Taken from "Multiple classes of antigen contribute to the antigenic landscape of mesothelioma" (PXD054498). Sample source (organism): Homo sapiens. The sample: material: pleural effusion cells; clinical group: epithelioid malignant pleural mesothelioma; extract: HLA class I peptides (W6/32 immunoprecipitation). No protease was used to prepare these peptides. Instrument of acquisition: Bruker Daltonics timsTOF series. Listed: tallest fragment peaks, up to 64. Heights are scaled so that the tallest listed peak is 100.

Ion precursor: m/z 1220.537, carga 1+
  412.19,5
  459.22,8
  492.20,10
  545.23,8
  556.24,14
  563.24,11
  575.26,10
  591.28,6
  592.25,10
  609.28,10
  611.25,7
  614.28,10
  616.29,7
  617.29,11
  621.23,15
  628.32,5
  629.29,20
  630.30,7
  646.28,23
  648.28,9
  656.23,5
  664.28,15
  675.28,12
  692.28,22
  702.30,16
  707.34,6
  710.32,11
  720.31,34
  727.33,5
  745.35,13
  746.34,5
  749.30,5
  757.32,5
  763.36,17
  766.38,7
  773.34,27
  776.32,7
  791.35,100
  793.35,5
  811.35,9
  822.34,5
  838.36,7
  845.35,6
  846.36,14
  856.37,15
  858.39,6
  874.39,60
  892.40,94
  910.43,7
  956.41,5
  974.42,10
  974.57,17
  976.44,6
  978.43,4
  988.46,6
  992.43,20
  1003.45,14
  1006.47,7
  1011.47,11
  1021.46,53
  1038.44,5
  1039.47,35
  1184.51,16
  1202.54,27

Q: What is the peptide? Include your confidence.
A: EVFTDQATFY - 99%

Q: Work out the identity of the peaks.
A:
412.19  y3-H2O
492.20  internal FTDQ
592.25  b5
629.29  y5
630.30  y5 isotope
702.30  b6-H2O
720.31  b6
763.36  a7
773.34  b7-H2O
791.35  b7
874.39  b8-H2O
892.40  b8
974.42  y8-H2O
992.43  y8
1011.47  a9
1021.46  b9-H2O
1039.47  b9
1202.54  precursor-H2O

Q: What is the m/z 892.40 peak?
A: m/z 892.40 is assigned as b8, that is, the first 8 residues (EVFTDQAT), charge 1+.